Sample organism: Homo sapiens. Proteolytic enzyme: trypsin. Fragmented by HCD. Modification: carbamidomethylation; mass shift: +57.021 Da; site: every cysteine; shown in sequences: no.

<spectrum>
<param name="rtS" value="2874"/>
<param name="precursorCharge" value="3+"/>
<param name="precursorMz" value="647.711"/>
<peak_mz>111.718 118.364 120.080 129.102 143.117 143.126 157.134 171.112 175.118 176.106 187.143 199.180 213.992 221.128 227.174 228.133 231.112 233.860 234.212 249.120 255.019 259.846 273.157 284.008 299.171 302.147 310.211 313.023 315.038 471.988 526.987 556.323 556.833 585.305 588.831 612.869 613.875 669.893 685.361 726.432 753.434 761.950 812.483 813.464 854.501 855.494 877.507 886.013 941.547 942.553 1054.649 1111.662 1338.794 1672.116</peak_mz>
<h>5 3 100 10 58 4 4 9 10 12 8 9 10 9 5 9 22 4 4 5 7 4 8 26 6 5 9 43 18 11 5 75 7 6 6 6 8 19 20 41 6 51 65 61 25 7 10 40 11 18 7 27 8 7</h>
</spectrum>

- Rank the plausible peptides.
  GLFTAINLGLKKEPNVAR
How sure: 0.99
Lower-ranked matches: none found

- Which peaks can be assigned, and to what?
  {"175.118": "y1", "556.323": "y5", "685.361": "y6", "813.464": "y7", "941.547": "y8", "1054.649": "y9", "1111.662": "y10", "612.869": "y11++", "1338.794": "y12", "669.893": "y12++", "726.432": "y13++", "761.950": "y14++", "812.483": "y15++", "886.013": "y16++", "942.553": "y17++", "171.112": "b2", "753.434": "y14-NH3++", "877.507": "y16-NH3++", "143.117": "a2", "228.133": "internal-IN", "299.171": "internal-AIN", "120.080": "F immonium"}

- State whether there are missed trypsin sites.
  2, on the C-terminal side of K11 and K12.